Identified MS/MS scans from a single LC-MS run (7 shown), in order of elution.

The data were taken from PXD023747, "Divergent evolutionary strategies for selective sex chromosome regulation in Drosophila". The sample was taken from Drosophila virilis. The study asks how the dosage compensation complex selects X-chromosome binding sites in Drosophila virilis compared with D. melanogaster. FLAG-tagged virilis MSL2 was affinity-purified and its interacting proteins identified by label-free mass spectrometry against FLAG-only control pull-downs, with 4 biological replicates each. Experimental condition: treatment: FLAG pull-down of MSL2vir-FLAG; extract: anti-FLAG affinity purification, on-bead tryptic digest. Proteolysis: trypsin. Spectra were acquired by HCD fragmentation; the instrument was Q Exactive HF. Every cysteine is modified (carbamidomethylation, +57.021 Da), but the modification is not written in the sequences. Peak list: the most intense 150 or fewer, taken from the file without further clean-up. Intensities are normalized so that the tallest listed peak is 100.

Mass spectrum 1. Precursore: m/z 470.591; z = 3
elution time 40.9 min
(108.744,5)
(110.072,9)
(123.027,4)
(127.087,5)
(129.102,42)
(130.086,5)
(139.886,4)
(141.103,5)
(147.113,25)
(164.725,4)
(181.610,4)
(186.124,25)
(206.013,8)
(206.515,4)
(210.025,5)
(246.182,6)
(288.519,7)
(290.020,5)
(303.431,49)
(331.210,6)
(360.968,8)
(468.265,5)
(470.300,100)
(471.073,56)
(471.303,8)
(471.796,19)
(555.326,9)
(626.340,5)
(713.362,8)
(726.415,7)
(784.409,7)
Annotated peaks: y(3) +GVR 331.210, y(4) +H 468.265, y(6) +SA 626.340, y(7) +S 713.362, y(8) +A 784.409, b(2) +KG 186.124, b(7) 555.326, Imm-H 110.072
Assignment: KGGIAGAAASSAHGVR (0.90)

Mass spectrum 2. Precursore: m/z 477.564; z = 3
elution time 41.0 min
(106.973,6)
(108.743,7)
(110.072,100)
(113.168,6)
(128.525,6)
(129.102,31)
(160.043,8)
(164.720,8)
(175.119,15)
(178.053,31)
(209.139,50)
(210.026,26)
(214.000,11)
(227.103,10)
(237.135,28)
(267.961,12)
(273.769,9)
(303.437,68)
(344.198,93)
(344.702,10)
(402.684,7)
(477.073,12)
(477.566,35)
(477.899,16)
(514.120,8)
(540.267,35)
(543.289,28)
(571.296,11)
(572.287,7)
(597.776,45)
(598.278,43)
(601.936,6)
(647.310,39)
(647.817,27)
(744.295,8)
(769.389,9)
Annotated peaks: y(1) +R 175.119, y(6)²⁺ 344.198, y(9)²⁺ +YND 540.267, y(10)²⁺ +D 597.776, y(11)²⁺ +V 647.310, b(2) +HV 237.135, b(6) 744.295, y(5)-NH3 571.296, a(2) 209.139, precursor³⁺ 477.566, Imm-H 110.072, y(6)²⁺ M+1 344.702, precursor³⁺ M+1 477.899, y(10)²⁺ M+1 598.278, y(11)²⁺ M+1 647.817
Assignment: HVDYNDVGARER (0.90)

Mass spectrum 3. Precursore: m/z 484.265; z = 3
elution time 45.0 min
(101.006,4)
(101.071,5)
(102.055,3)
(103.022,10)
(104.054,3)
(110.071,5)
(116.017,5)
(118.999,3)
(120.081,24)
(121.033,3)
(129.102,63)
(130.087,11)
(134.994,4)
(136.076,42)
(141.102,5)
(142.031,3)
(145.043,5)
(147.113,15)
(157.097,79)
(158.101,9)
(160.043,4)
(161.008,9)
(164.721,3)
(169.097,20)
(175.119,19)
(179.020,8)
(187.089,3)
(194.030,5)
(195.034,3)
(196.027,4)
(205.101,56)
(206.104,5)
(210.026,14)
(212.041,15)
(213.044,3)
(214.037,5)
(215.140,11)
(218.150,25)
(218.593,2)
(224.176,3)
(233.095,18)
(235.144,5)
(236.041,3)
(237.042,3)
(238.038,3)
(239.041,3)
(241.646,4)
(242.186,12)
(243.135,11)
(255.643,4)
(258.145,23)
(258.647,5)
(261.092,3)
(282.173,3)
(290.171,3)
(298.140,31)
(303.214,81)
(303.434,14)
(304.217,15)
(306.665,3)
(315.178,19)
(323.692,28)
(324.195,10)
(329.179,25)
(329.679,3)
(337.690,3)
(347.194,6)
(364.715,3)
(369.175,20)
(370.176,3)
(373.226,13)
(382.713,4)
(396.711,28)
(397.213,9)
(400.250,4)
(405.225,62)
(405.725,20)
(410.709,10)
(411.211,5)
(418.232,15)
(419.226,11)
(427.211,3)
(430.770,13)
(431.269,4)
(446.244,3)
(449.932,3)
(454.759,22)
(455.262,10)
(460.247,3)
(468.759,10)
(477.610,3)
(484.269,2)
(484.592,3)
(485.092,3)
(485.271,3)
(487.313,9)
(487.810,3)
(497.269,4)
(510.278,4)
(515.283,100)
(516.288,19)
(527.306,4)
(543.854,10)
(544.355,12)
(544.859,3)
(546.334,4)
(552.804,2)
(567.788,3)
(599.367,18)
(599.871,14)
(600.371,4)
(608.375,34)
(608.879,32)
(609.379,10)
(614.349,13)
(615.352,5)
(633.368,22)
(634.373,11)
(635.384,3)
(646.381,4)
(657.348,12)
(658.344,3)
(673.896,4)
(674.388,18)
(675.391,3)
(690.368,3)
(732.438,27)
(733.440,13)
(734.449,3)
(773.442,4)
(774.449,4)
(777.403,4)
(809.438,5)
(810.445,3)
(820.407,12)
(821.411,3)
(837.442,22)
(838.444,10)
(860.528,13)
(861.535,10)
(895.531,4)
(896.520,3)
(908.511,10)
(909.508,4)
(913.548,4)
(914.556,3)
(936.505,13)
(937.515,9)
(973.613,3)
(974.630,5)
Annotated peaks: y(1) +K 147.113, y(2) +A 218.150, y(3) +E 347.194, y(4) +A 418.232, y(5) +P 515.283, y(5)²⁺ 258.145, y(6) +V 614.349, y(7) +Y 777.403, b(4) 527.306, b(5)²⁺ +F 337.690, b(6) +Y 837.442, b(6)²⁺ 419.226, b(7) +V 936.505, b(7)²⁺ 468.759, b(9)²⁺ +PA 552.804, y(1)-H2O 129.102, y(1)-NH3 130.087, y(3)-H2O 329.179, y(5)-H2O 497.269, b(4)-NH3 510.278, b(4)-NH3²⁺ 255.643, b(5)-NH3 657.348, b(6)-NH3 820.407, b(6)-NH3²⁺ 410.709, b(7)-NH3²⁺ 460.247, a(6) 809.438, a(7) 908.511, precursor³⁺ 484.269, internal-PAE 298.140, internal-PAEA 369.175, Imm-Q 101.071, Imm-E 102.055, Imm-F 120.081, Imm-Y 136.076, y(5)²⁺ M+1 258.647, internal-PAEA M+1 370.176, b(6)-NH3²⁺ M+1 411.211, y(5) M+1 516.288, y(6) M+1 615.352, a(6) M+1 810.445, b(6)-NH3 M+1 821.411, b(6) M+1 838.444, a(7) M+1 909.508, b(7) M+1 937.515
Assignment: KRNQFYVPAEAK (0.99)

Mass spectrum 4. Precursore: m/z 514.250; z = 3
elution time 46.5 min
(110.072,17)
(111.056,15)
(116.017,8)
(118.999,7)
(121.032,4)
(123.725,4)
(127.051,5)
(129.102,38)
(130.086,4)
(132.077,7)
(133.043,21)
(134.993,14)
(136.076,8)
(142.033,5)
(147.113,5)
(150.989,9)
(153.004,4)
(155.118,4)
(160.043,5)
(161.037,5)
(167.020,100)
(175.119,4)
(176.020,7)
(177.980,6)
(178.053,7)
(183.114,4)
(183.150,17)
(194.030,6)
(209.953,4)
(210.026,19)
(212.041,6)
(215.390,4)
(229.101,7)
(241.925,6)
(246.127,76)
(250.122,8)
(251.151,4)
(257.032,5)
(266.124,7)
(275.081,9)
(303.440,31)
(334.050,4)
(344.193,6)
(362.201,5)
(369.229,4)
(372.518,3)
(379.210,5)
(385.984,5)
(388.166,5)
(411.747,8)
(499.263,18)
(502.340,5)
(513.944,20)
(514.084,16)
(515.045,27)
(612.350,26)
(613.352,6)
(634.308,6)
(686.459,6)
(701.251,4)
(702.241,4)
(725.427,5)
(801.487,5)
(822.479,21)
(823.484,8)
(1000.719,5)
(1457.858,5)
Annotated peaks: y(1) +K 147.113, y(3) +QS 362.201, y(4) +H 499.263, y(5) +L 612.350, y(6) +I 725.427, y(7) +P 822.479, y(7)²⁺ 411.747, y(11)²⁺ 634.308, b(3) +CIN 388.166, y(1)-H2O 129.102, y(1)-NH3 130.086, y(3)-H2O 344.193, b(6)-H2O 701.251, b(6)-NH3 702.241, a(1) 133.043, a(2) 246.127, internal-LHQ 379.210, Imm-H 110.072, y(5) M+1 613.352, y(7) M+1 823.484
Assignment: CINCGNPILHQSK (0.99)

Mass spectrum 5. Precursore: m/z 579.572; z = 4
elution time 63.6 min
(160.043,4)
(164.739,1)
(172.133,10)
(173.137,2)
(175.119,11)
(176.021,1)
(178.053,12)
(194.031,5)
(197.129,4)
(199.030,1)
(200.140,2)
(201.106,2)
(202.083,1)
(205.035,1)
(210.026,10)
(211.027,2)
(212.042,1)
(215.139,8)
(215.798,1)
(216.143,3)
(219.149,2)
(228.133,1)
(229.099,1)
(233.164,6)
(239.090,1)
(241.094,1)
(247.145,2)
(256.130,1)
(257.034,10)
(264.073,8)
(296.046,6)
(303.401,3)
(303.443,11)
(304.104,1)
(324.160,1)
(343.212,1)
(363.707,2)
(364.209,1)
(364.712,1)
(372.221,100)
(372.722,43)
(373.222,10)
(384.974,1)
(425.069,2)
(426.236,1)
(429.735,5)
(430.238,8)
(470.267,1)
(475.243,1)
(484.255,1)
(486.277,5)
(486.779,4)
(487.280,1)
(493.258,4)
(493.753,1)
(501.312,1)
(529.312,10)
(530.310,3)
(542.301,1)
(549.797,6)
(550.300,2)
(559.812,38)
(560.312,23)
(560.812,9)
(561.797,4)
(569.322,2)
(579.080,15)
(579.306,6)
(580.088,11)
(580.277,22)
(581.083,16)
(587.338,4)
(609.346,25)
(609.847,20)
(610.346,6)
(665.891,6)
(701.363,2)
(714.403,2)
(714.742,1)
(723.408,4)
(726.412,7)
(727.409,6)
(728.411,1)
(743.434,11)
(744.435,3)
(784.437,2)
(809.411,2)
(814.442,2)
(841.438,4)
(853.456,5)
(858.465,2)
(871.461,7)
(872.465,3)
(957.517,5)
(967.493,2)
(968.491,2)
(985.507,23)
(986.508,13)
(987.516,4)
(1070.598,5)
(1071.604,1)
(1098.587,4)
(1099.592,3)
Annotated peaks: y(1) +R 175.119, y(6) 743.434, y(6)²⁺ 372.221, y(7) +D 858.465, y(7)²⁺ 429.735, y(8)²⁺ +I 486.277, y(9)²⁺ +F 559.812, y(10)²⁺ +V 609.346, y(11)²⁺ +L 665.891, b(4) 430.238, b(5) +V 529.312, b(8) +PTG 784.437, b(9) +S 871.461, b(10) +N 985.507, b(10)²⁺ 493.258, b(11) +L 1098.587, b(11)²⁺ 549.797, y(6)-NH3 726.412, y(6)-NH3²⁺ 363.707, y(7)-NH3 841.438, b(3)-H2O 256.130, b(9)-H2O 853.456, b(10)-H2O 967.493, b(10)-NH3 968.491, b(10)-H2O²⁺ 484.255, a(5) 501.312, a(10) 957.517, a(11) 1070.598, internal-VP 197.129, internal-NL-CO 200.140, internal-PM-CO 201.106, internal-SN 202.083, internal-VF-CO 219.149, internal-NL 228.133, internal-PM 229.099, internal-VF 247.145, internal-PMALR 569.322, y(6)-NH3²⁺ M+1 364.209, y(6)-NH3²⁺ M+2 364.712, y(6)²⁺ M+1 372.722, y(6)²⁺ M+2 373.222, y(8)²⁺ M+1 486.779, y(8)²⁺ M+2 487.280, b(5) M+1 530.310, b(11)²⁺ M+1 550.300, y(9)²⁺ M+1 560.312, y(9)²⁺ M+2 560.812, y(10)²⁺ M+1 609.847, y(10)²⁺ M+2 610.346, y(6)-NH3 M+1 727.409, y(6)-NH3 M+2 728.411, y(6) M+1 744.435, b(9) M+1 872.465, b(10) M+1 986.508, b(10) M+2 987.516, a(11) M+1 1071.604, b(11) M+1 1099.592
Assignment: SSVRVPTGSNLVFIDPMALRR (0.99)

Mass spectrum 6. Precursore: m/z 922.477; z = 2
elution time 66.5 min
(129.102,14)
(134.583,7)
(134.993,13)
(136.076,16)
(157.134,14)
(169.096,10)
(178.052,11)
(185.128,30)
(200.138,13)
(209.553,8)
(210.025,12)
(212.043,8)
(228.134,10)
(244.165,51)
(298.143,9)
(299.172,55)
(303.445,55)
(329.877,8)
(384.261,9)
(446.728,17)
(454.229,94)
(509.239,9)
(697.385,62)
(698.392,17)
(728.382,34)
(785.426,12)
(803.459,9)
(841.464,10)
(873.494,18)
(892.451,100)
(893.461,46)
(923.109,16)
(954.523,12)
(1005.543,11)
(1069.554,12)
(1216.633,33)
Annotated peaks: y(2) +PK 244.165, y(7) 697.385, y(10) +SGL 954.523, y(11) +D 1069.554, y(12) +F 1216.633, b(2) +AL 185.128, b(3) +N 299.172, y(1)-H2O 129.102, a(2) 157.134, internal-PAIGD 454.229, y(7) M+1 698.392
Assignment: ALNISEFDSGLPAIGDPK (0.90)

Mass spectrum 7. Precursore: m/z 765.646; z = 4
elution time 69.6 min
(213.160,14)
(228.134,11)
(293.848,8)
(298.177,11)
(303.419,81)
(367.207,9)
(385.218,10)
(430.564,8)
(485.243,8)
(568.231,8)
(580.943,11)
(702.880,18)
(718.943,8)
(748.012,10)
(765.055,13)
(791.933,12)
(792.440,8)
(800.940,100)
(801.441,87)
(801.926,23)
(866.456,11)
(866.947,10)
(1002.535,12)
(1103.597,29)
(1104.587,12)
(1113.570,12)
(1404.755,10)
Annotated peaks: y(3) +HTK 385.218, y(8) 1002.535, y(9) +T 1103.597, y(12) +TSI 1404.755, y(12)²⁺ 702.880, y(14)²⁺ +PV 800.940, y(15)²⁺ +M 866.456, b(2) +LV 213.160, b(10) 1113.570, y(3)-H2O 367.207, y(14)-H2O²⁺ 791.933, internal-LN 228.134, internal-PVT 298.177, y(14)-H2O²⁺ M+1 792.440, y(14)²⁺ M+1 801.441
Assignment: LVLNMAENLDQSMPVTSITNEVFKHTK (0.90)